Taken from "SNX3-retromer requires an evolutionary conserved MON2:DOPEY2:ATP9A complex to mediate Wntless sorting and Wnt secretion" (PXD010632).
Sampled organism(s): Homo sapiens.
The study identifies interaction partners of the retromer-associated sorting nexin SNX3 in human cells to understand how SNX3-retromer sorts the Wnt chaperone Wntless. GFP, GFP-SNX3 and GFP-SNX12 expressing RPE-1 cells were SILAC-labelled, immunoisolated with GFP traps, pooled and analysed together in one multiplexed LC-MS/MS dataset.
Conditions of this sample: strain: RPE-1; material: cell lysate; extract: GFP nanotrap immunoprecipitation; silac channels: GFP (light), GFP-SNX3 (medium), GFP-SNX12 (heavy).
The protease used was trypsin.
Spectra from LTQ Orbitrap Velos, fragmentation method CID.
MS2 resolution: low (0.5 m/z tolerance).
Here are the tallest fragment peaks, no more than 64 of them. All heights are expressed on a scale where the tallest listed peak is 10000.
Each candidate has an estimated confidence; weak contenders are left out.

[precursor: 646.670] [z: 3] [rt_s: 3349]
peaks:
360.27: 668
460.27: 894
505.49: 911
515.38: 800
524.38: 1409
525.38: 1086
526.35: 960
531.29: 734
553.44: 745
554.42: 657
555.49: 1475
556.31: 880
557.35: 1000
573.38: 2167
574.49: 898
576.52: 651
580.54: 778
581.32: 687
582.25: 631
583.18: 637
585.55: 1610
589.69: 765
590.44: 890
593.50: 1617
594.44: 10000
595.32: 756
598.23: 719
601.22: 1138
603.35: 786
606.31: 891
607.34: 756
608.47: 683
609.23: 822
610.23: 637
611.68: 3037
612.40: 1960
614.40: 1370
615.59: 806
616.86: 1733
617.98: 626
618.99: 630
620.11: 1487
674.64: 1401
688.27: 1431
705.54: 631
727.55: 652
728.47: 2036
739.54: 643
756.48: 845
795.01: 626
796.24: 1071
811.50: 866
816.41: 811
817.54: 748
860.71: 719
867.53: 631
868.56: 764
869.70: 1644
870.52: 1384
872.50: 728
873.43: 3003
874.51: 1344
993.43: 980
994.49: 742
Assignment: QAFK(+8)SEETK(+8)GQDIFQR(+10), 99%
Modifications: a heavy SILAC label on K4, a heavy SILAC label on K9 and a heavy SILAC label on R16 | Molecular formula: C65[13C]18H130N16[15N]8O28 | Calculated mass: 1936.9853 Da | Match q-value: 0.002 | From protein: DnaJ homolog subfamily C member 13 (DNAJC13, O75165) | Location: 1150-1165 | Order not shown by the fragments: Q1-K4, S5-T8, F14-Q15
Peaks accounted for:
- 611.68: y10-H2O 2+ or y10-NH3 2+
- 873.43: y7
- 573.38: y4
- 728.47: y12 2+
- 616.86: b11-H2O 2+
- 585.55: b15 3+
- 688.27: y5
- 524.38: b9-H2O 2+
- 874.51: y7 isotope
- 505.49: y8 2+
- 574.49: y4 isotope
- 460.27: y3
- 816.41: y6